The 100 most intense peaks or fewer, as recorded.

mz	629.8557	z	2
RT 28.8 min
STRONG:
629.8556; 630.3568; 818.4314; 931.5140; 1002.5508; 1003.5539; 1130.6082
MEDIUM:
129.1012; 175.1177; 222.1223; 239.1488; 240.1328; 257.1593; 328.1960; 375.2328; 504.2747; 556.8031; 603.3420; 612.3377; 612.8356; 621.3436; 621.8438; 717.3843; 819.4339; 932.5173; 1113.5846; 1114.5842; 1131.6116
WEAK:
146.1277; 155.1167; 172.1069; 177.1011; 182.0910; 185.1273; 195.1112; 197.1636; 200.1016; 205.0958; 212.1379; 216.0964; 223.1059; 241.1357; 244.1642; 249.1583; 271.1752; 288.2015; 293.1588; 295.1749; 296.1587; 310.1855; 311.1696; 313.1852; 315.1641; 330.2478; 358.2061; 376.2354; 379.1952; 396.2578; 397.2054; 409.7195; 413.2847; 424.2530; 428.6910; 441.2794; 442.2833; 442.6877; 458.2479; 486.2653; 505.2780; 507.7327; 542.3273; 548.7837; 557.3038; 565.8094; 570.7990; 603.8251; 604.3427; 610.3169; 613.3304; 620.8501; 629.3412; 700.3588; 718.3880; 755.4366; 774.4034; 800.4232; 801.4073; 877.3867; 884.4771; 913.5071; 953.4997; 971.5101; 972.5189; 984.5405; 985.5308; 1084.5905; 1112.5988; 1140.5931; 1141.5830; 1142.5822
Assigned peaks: internal-QA-CO (172.1069); y1 (175.1177); internal-AI (185.1273); internal-QA (200.1016); internal-TN (216.0964); b2-H2O (239.1488); b2-NH3 (240.1328); b2-NH3 iso1 (241.1357); b2 (257.1593); y2-NH3 (271.1752); y2 (288.2015); b3-H2O (310.1855); b3-NH3 (311.1696); internal-QAI (313.1852); internal-TNV (315.1641); b3 (328.1960); y3-NH3 (358.2061); y3 (375.2328); y3 iso1 (376.2354); y7^2+ (409.7195); a4 (413.2847); b4-NH3 (424.2530); b4 (441.2794); b4 iso1 (442.2833); y4-H2O (486.2653); y4 (504.2747); y4 iso1 (505.2780); b5 (542.3273); y10-H2O^2+ (556.8031); y10-H2O^2+ iso1 (557.3038); y10^2+ (565.8094); y5 (603.3420); y5 iso1 (604.3427); precursor-H2O^2+ (620.8501); precursor-NH3^2+ (621.3436); precursor-NH3^2+ iso1 (621.8438); precursor^2+ (629.8556); precursor^2+ iso1 (630.3568); y6-NH3 (700.3588); y6 (717.3843); y6 iso1 (718.3880); b7 (755.4366); y7-H2O (800.4232); y7-NH3 (801.4073); y7 (818.4314); y7 iso1 (819.4339); b8 (884.4771); y8-H2O (913.5071); y8 (931.5140); y8 iso1 (932.5173); b9-H2O (953.4997); b9 (971.5101); b9 iso1 (972.5189); y9-H2O (984.5405); y9-NH3 (985.5308); y9 (1002.5508); y9 iso1 (1003.5539); b10 (1084.5905); y10-H2O (1112.5988); y10-NH3 (1113.5846); y10-NH3 iso1 (1114.5842); y10 (1130.6082); y10 iso1 (1131.6116)
Leading candidate: KQAITNVESIR
Confidence: 0.99
Alternative assignments: none
Modifications: none; Precursor error: -5.8 ppm; Backbone bonds with an ion: 10 of 10; Order not fixed by the main ion series: none

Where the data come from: Digest: trypsin. MS instrument: Orbitrap Fusion Lumos | fragmentation: HCD.